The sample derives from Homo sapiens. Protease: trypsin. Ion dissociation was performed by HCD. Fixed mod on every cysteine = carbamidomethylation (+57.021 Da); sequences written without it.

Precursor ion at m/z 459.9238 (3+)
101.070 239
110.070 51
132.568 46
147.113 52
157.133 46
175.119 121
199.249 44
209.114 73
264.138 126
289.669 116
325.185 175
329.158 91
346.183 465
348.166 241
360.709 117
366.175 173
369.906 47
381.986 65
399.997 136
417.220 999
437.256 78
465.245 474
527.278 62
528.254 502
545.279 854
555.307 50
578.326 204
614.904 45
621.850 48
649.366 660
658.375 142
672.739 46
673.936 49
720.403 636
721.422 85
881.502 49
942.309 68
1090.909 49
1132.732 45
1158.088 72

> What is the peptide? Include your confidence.
(+42.01)-VSHVLAALQAGNR (very strong)

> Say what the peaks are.
y1 175.119
y3 346.183
y4 417.220
y4^2+ 209.114
y5 545.279
b3 366.175
b4 465.245
b5 578.326
b5^2+ 289.669
b6 649.366
b6^2+ 325.185
b7 720.403
b7^2+ 360.709
y3-NH3 329.158
y5-NH3 528.254
b3-H2O 348.166
Imm-Q 101.070
Imm-H 110.070

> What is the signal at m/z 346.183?
The signal at m/z 346.183 corresponds to y3, namely the last 3 residues (GNR), charge 1+.

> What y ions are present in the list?
y1, y3, y4 and y5.

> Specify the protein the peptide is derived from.
Talin-1 (TLN1, Q9Y490), residues 1961 to 1973.

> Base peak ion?
Assignment for m/z 417.220: y4, i.e. the last 4 residues (AGNR), charge 1+.